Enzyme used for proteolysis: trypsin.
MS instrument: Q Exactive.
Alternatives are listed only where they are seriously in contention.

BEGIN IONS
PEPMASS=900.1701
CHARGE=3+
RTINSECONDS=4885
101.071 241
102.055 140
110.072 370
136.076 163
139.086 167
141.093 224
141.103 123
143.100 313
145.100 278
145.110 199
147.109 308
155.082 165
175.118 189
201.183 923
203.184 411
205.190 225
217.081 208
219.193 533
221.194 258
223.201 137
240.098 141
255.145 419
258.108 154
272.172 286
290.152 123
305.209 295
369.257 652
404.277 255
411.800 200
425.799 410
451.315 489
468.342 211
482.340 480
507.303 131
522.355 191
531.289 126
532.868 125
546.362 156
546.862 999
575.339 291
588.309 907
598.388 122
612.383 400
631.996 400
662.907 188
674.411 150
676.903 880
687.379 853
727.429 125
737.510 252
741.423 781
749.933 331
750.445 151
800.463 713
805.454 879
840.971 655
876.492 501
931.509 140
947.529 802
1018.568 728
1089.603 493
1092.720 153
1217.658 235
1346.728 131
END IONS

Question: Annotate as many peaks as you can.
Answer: y1 175.118, y2 272.172, y5 531.289, y6 588.309, y7 687.379, y8 800.463, y9 947.529, y10 1018.568, y11 1089.603, y12 1217.658, b1 737.510, b1++ 369.257, b2++ 425.799, b3++ 482.340, b4 1092.720, b4++ 546.862, b5++ 612.383, b6++ 676.903, b7++ 741.423, b8++ 805.454, b9++ 840.971, b10++ 876.492, y2-NH3 255.145, internal EQ-H2O 240.098, internal EQ 258.108, immonium Q 101.071, immonium E 102.055, tag ion 305.209

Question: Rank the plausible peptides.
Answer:
#1 [iTRAQ8plex]-K[iTRAQ8plex]LLEMEEQAAFLVGSATPR (confidence 0.99)

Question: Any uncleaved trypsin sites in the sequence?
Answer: The enzyme failed to cut after K1, giving a count of 1.

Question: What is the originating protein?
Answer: Amine oxidase [copper-containing] 3 (AOC3, Q16853), residues 567 to 585.

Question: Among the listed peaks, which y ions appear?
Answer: y1, y2, y5, y6, y7, y8, y9, y10, y11 and y12.

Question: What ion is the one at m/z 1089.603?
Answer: The peak at m/z 1089.603 is assigned to y11, which represents the last 11 residues (AAFLVGSATPR), charge 1+.